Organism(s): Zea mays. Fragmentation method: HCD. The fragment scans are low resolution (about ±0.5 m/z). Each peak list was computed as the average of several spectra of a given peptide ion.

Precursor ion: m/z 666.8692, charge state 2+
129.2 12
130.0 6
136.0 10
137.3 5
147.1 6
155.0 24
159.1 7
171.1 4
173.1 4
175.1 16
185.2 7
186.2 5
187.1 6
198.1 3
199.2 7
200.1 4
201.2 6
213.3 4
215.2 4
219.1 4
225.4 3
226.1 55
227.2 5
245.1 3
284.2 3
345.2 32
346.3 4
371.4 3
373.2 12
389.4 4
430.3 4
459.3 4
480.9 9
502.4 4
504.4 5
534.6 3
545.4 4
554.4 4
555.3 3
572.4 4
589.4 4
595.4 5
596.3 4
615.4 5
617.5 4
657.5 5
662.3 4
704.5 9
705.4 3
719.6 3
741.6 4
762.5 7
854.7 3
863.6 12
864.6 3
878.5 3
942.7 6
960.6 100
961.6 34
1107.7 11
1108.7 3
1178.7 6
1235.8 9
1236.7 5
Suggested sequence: PGAFPTFLLVDR (high, 99%)
Elemental formula: C64H97N15O16
Annotation: 175.1 -> y1+, 389.4 -> y3+, 502.4 -> y4+, 615.4 -> y5+, 762.5 -> y6+, 863.6 -> y7+, 960.6 -> y8+, 480.9 -> y8++, 1107.7 -> y9+, 1178.7 -> y10+, 1235.8 -> y11+, 155.0 -> b2+, 226.1 -> b3+, 373.2 -> b4+, 371.4 -> y3-H2O+, 942.7 -> y8-H2O+, 198.1 -> a3+, 345.2 -> a4+, 864.6 -> y7+ isotope, 961.6 -> y8+ isotope, 1108.7 -> y9+ isotope, 1236.7 -> y11+ isotope